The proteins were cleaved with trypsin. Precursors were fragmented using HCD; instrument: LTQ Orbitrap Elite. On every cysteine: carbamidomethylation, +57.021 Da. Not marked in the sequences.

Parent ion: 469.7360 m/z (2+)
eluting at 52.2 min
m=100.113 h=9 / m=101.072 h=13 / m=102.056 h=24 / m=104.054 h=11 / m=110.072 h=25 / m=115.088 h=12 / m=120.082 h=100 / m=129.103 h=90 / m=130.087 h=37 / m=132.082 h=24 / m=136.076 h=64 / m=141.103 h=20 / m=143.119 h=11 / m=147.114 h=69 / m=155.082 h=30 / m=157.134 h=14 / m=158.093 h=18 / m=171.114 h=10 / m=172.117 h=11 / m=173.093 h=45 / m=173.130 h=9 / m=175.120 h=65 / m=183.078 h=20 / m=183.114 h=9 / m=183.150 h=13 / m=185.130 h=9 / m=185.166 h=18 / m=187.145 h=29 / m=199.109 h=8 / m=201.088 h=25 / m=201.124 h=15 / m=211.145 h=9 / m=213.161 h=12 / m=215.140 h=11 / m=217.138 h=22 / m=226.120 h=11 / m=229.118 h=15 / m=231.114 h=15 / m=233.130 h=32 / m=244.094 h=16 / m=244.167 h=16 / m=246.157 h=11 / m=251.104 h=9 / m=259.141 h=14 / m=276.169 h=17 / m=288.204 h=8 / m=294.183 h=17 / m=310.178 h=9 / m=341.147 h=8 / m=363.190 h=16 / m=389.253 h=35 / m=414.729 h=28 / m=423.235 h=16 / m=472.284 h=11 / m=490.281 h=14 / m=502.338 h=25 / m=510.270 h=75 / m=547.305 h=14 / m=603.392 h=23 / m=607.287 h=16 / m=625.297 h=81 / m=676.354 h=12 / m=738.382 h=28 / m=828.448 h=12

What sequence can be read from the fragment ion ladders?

The neutral mass is 937.457 Da for the 2+ precursor at m/z 469.7360.

Reading from the C-terminal end, the y series starts at water plus a proton (19.018):
y1 175.120: +156.102 = R
y2 276.169: +101.049 = T
y3 423.235: +147.066 = F
y4 510.270: +87.035 = S
y5 625.297: +115.027 = D
y6 738.382: +113.085 = L/I
Final y -> MH+: 200.08 = tentatively A + E, order unknown

These steps get as far as [200.08 Da]LDSFTR, leaving the gaps open. Each L may be isoleucine.

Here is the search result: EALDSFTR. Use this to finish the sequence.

EA weighs 200.080, for the gap of 200.08.
Total: 937.451 Da calculated, 937.457 Da from the precursor.

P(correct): 99%
Assigned peaks:
* 175.120 = y1
* 276.169 = y2
* 423.235 = y3
* 510.270 = y4
* 625.297 = y5
* 738.382 = y6
* 201.088 = b2
* 158.093 = y1-NH3
* 259.141 = y2-NH3
* 607.287 = y5-H2O
* 183.078 = b2-H2O
* 102.056 = a1
* 173.093 = a2
* 120.082 = F immonium